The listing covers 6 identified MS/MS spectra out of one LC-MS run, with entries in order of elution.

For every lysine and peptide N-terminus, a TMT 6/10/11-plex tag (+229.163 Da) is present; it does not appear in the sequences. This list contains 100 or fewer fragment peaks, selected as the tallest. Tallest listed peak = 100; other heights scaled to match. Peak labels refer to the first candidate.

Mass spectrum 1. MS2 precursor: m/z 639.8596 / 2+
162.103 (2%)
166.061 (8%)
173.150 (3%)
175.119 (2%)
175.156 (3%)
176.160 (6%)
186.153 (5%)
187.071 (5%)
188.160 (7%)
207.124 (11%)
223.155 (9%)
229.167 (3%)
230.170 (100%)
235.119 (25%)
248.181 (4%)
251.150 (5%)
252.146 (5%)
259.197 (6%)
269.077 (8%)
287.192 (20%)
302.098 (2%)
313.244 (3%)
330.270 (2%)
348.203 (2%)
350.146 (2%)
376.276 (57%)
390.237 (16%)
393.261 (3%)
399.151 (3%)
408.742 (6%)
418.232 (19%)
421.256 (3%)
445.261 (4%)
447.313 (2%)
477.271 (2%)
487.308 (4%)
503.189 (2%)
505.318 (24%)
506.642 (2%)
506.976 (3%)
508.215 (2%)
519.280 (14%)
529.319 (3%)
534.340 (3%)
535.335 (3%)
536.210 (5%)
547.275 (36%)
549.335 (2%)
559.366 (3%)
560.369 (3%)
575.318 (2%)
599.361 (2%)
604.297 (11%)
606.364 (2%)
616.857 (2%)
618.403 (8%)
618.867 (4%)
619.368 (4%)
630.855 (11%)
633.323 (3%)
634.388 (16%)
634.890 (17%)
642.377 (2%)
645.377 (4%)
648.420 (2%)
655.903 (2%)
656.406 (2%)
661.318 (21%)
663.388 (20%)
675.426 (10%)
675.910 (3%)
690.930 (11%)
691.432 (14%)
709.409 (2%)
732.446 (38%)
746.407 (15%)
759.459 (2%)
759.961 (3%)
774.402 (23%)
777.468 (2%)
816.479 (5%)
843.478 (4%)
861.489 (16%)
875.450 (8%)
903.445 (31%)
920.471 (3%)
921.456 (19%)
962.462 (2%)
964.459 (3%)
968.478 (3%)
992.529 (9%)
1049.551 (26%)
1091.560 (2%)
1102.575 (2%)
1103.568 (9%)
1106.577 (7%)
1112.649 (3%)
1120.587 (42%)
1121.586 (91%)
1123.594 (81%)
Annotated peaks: 376.28 -> y1; 505.32 -> y2; 618.40 -> y3; 675.43 -> y4; 732.45 -> y5; 861.49 -> y6; 992.53 -> y7; 287.19 -> b1; 418.23 -> b2; 547.28 -> b3; 604.30 -> b4; 661.32 -> b5; 774.40 -> b6; 903.45 -> b7; 487.31 -> y2-H2O; 843.48 -> y6-H2O; 259.20 -> a1; 390.24 -> a2; 519.28 -> a3; 633.32 -> a5; 746.41 -> a6; 875.45 -> a7; 630.86 -> precursor-H2O²⁺; 230.17 -> cleaved tag
Best candidate: GMEGGLEK (secure)

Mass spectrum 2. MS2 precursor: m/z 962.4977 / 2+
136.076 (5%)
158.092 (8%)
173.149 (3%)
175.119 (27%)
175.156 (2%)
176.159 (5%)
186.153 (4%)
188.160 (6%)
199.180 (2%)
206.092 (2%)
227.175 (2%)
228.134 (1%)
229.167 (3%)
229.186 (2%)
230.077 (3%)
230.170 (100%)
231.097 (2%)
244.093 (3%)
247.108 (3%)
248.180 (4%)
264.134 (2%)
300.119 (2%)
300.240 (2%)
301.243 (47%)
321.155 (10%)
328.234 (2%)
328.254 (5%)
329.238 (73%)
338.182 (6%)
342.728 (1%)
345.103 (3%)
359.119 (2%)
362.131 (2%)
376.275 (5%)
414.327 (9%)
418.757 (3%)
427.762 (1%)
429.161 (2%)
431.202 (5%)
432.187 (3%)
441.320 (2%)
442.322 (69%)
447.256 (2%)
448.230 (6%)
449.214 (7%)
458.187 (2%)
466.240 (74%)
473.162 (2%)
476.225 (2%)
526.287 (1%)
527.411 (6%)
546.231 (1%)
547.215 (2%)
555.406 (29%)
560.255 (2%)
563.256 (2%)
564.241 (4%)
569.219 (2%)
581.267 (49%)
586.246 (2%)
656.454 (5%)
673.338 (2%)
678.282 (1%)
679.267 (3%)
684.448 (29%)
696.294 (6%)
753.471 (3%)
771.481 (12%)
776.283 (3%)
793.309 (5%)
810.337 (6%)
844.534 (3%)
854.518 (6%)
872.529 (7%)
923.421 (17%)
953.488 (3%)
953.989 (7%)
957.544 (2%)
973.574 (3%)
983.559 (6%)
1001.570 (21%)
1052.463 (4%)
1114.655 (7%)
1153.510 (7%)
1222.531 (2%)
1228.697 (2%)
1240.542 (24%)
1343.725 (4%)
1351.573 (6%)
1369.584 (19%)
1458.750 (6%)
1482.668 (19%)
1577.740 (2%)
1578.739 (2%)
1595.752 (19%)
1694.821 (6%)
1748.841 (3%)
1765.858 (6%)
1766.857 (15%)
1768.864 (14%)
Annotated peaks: 175.12 -> y1; 338.18 -> y2; 466.24 -> y3; 581.27 -> y4; 696.29 -> y5; 810.34 -> y6; 923.42 -> y7; 1052.46 -> y8; 1153.51 -> y9; 1240.54 -> y10; 1369.58 -> y11; 1482.67 -> y12; 1595.75 -> y13; 329.24 -> b1; 442.32 -> b2; 555.41 -> b3; 684.45 -> b4; 771.48 -> b5; 872.53 -> b6; 1001.57 -> b7; 1114.66 -> b8; 1228.70 -> b9; 1343.73 -> b10; 1458.75 -> b11; 158.09 -> y1-NH3; 321.16 -> y2-NH3; 448.23 -> y3-H2O; 449.21 -> y3-NH3; 563.26 -> y4-H2O; 564.24 -> y4-NH3; 678.28 -> y5-H2O; 679.27 -> y5-NH3; 793.31 -> y6-NH3; 1222.53 -> y10-H2O; 1351.57 -> y11-H2O; 1577.74 -> y13-H2O; 1578.74 -> y13-NH3; 753.47 -> b5-H2O; 854.52 -> b6-H2O; 983.56 -> b7-H2O; 301.24 -> a1; 414.33 -> a2; 527.41 -> a3; 656.45 -> a4; 844.53 -> a6; 973.57 -> a7; 953.49 -> precursor-H2O²⁺; 953.99 -> precursor-NH3²⁺; 199.18 -> internal LI-CO; 227.18 -> internal LI; 228.13 -> internal LN; 230.08 -> internal ND; 231.10 -> internal TE; 244.09 -> internal DQ; 345.10 -> internal NDD; 359.12 -> internal DDQ; 458.19 -> internal LNDD; 473.16 -> internal NDDQ; 136.08 -> imm(Y); 230.17 -> cleaved tag
Best candidate: VLIESTELNDDQYR (secure)

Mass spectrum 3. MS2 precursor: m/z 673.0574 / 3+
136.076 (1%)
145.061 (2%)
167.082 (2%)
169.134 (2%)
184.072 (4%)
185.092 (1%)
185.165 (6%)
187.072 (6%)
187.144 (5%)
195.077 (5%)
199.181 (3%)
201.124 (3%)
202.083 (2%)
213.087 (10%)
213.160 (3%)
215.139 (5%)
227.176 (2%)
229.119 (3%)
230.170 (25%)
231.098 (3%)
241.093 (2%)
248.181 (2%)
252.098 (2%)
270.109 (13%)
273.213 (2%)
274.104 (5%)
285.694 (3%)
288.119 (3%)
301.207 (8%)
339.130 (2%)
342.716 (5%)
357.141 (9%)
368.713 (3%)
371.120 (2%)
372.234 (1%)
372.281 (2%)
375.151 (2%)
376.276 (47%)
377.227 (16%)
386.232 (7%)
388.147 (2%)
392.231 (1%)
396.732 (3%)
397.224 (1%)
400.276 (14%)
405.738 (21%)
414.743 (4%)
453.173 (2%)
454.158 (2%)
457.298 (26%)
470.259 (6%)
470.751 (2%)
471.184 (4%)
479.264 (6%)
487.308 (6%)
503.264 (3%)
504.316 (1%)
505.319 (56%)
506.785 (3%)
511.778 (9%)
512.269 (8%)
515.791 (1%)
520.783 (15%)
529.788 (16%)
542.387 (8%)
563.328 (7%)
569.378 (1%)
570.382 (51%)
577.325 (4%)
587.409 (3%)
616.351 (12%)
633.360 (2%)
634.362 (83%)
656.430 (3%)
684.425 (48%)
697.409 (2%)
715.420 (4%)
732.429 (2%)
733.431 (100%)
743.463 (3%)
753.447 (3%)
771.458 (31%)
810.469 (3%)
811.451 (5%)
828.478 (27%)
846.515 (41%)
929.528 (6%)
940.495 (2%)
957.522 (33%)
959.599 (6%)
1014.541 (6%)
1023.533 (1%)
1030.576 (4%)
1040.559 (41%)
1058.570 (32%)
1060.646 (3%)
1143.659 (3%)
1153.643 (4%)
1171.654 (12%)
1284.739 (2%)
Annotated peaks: 376.28 -> y1; 505.32 -> y2; 634.36 -> y3; 733.43 -> y4; 846.52 -> y5; 959.60 -> y6; 1060.65 -> y7; 301.21 -> b1; 400.28 -> b2; 457.30 -> b3; 570.38 -> b4; 684.43 -> b5; 771.46 -> b6; 828.48 -> b7; 957.52 -> b8; 1058.57 -> b9; 1171.65 -> b10; 1284.74 -> b11; 487.31 -> y2-H2O; 616.35 -> y3-H2O; 715.42 -> y4-H2O; 753.45 -> b6-H2O; 810.47 -> b7-H2O; 811.45 -> b7-NH3; 940.50 -> b8-NH3; 1040.56 -> b9-H2O; 1153.64 -> b10-H2O; 273.21 -> a1; 372.28 -> a2; 542.39 -> a4; 656.43 -> a5; 743.46 -> a6; 929.53 -> a8; 1030.58 -> a9; 1143.66 -> a10; 145.06 -> internal SG; 184.07 -> internal NS-H2O; 185.17 -> internal IV-CO; 187.07 -> internal GE; 187.14 -> internal TL-CO; 199.18 -> internal LI-CO; 201.12 -> internal VE-CO; 202.08 -> internal NS; 213.09 -> internal ET-H2O; 213.16 -> internal IV; 215.14 -> internal TL; 227.18 -> internal LI; 229.12 -> internal VE; 231.10 -> internal ET; 270.11 -> internal GET-H2O; 274.10 -> internal SGE; 288.12 -> internal GET; 375.15 -> internal SGET; 388.15 -> internal NSGE; 230.17 -> cleaved tag
Best candidate: AVGINSGETLIVEEK (secure)

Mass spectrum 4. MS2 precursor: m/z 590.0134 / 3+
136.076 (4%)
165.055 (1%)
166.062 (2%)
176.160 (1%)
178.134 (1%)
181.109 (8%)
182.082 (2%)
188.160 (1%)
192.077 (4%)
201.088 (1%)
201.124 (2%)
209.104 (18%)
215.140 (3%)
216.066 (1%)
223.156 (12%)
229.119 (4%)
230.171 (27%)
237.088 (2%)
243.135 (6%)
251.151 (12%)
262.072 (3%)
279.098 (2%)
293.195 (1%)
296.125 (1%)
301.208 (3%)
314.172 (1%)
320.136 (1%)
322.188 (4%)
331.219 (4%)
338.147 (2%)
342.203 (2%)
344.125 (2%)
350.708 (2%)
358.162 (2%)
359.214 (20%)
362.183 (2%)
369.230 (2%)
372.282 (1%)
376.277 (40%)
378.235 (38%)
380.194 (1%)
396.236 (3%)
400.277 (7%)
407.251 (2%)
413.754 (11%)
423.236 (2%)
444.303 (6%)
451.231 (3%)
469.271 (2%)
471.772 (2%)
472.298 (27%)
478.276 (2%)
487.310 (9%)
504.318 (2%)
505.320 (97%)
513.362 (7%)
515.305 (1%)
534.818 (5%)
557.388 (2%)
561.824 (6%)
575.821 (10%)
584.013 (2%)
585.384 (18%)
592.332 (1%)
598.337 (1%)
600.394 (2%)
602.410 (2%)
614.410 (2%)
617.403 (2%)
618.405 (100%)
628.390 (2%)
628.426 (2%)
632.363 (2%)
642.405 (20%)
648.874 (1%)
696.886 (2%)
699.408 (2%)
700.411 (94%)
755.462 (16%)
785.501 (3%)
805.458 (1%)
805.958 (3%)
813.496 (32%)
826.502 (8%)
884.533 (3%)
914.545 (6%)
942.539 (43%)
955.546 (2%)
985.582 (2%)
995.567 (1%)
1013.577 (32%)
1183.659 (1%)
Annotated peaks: 376.28 -> y1; 505.32 -> y2; 618.41 -> y3; 755.46 -> y4; 378.24 -> y4²⁺; 826.50 -> y5; 413.75 -> y5²⁺; 955.55 -> y6; 478.28 -> y6²⁺; 534.82 -> y7²⁺; 1183.66 -> y8; 592.33 -> y8²⁺; 648.87 -> y9²⁺; 359.21 -> b1; 472.30 -> b2; 585.38 -> b3; 700.41 -> b4; 813.50 -> b5; 942.54 -> b6; 1013.58 -> b7; 575.82 -> b8²⁺; 632.36 -> b9²⁺; 696.89 -> b10²⁺; 487.31 -> y2-H2O; 600.39 -> y3-H2O; 369.23 -> y4-H2O²⁺; 469.27 -> y6-H2O²⁺; 995.57 -> b7-H2O; 331.22 -> a1; 444.30 -> a2; 557.39 -> a3; 785.50 -> a5; 914.55 -> a6; 985.58 -> a7; 584.01 -> precursor-H2O³⁺; 181.11 -> internal AH-CO; 201.09 -> internal EA; 201.12 -> internal ID-CO; 209.10 -> internal AH; 215.14 -> internal LE-CO; 223.16 -> internal HL-CO; 229.12 -> internal ID; 243.14 -> internal LE; 251.15 -> internal HL; 314.17 -> internal LEA; 320.14 -> internal EAH-H2O; 322.19 -> internal AHL; 338.15 -> internal EAH; 342.20 -> internal IID; 358.16 -> internal DLE; 362.18 -> internal HLE-H2O; 380.19 -> internal HLE; 451.23 -> internal LEAH; 230.17 -> cleaved tag
Best candidate: EIIDLEAHLEK (secure)

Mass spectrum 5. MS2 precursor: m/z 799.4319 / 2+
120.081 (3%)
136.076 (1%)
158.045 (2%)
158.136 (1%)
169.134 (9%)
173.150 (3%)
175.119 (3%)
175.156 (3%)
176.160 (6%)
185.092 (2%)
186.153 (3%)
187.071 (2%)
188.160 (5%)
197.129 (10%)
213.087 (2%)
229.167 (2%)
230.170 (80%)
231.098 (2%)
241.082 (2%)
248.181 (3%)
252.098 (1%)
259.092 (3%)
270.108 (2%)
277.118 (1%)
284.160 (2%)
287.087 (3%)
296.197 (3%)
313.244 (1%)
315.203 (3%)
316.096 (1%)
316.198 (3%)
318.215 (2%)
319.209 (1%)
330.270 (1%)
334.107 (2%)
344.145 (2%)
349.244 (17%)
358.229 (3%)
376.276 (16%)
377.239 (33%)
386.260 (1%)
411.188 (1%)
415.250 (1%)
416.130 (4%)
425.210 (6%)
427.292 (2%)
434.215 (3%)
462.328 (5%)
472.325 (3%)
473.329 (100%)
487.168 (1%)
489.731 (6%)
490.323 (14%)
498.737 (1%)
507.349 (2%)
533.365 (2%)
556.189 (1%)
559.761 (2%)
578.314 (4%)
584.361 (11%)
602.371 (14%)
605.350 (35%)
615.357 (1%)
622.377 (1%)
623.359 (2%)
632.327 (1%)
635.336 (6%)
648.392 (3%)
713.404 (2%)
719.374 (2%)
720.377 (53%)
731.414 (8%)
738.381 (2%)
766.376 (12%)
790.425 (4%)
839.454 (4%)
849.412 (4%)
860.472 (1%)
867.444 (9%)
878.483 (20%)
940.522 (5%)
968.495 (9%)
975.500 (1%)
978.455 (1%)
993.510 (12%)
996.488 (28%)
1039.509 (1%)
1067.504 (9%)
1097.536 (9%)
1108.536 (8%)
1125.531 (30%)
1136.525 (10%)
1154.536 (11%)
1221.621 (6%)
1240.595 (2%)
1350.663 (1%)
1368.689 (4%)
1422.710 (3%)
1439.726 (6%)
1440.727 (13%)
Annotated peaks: 376.28 -> y1; 473.33 -> y2; 602.37 -> y3; 731.41 -> y4; 878.48 -> y5; 993.51 -> y6; 1108.54 -> y7; 1221.62 -> y8; 377.24 -> b1; 490.32 -> b2; 605.35 -> b3; 720.38 -> b4; 867.44 -> b5; 996.49 -> b6; 1125.53 -> b7; 584.36 -> y3-H2O; 713.40 -> y4-H2O; 860.47 -> y5-H2O; 975.50 -> y6-H2O; 349.24 -> a1; 462.33 -> a2; 839.45 -> a5; 968.50 -> a6; 1097.54 -> a7; 790.43 -> precursor-H2O²⁺; 231.10 -> internal EE-CO; 241.08 -> internal EE-H2O; 259.09 -> internal EE; 277.12 -> internal FE; 344.15 -> internal LDD; 120.08 -> imm(F); 230.17 -> cleaved tag
Best candidate: FLDDFEEPK (secure)

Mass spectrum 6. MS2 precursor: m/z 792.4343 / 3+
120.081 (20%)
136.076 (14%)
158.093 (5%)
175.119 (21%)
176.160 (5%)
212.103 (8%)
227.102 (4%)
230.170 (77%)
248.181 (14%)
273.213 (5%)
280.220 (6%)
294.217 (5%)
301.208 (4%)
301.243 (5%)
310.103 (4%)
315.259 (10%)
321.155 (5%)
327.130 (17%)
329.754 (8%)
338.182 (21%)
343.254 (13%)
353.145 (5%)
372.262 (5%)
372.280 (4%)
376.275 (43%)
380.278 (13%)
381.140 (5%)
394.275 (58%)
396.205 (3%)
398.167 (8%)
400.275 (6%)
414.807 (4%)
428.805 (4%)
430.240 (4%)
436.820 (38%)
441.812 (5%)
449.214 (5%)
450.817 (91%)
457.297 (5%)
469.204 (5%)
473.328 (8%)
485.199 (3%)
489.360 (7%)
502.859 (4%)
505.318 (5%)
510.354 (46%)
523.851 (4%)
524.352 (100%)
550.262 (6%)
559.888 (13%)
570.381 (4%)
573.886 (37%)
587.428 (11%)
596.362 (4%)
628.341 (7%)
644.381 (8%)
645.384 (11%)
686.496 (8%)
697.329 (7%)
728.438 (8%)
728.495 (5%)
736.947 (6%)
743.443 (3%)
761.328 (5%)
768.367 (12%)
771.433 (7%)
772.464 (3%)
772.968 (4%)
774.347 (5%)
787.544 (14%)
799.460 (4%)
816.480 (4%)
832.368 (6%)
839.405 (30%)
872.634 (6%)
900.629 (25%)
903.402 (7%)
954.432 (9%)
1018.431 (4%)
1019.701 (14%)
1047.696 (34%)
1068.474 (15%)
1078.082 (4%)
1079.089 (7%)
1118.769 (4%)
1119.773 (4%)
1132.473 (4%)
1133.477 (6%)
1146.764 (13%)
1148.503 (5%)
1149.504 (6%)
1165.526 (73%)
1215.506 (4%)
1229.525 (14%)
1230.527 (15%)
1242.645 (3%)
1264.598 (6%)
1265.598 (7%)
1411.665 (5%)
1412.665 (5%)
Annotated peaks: 175.12 -> y1; 338.18 -> y2; 761.33 -> y5; 832.37 -> y6; 903.40 -> y7; 1018.43 -> y8; 1132.47 -> y9; 1229.53 -> y10; 587.43 -> b1; 294.22 -> b1²⁺; 686.50 -> b2; 787.54 -> b3; 394.28 -> b3²⁺; 900.63 -> b4; 450.82 -> b4²⁺; 1047.70 -> b5; 524.35 -> b5²⁺; 1146.76 -> b6; 573.89 -> b6²⁺; 736.95 -> b9²⁺; 772.46 -> b10²⁺; 158.09 -> y1-NH3; 321.16 -> y2-NH3; 449.21 -> y3-H2O; 550.26 -> y4-CH4SO; 697.33 -> y5-CH4SO; 768.37 -> y6-CH4SO; 839.41 -> y7-CH4SO; 954.43 -> y8-CH4SO; 1068.47 -> y9-CH4SO; 1165.53 -> y10-CH4SO; 1264.60 -> y11-CH4SO; 1411.67 -> y12-CH4SO; 441.81 -> b4-H2O²⁺; 728.44 -> b9-NH3²⁺; 872.63 -> a4; 1019.70 -> a5; 1118.77 -> a6; 212.10 -> internal PN; 327.13 -> internal PND; 398.17 -> internal PNDA; 469.20 -> internal PNDAA; 120.08 -> imm(F); 136.08 -> imm(Y); 230.17 -> cleaved tag; 772.97 -> b10²⁺ 13C; 1119.77 -> a6 13C; 1230.53 -> y10 13C; 1265.60 -> y11-CH4SO 13C; 1412.67 -> y12-CH4SO 13C
Best candidate: KVTLFVPNDAAFM[+15.9949]EYR (secure)

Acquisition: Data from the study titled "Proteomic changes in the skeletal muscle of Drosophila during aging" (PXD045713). organism=Drosophila melanogaster. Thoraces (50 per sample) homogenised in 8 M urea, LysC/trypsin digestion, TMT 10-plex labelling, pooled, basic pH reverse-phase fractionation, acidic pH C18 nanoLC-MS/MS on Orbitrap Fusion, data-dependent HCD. Sample conditions: run type: fraction series; strain: w1118; material: thorax (skeletal muscle), male; mixed conditions: age 1 week and 8 weeks; fraction: 12. Digest: trypsin. Instrument and fragmentation method: Orbitrap Fusion, HCD.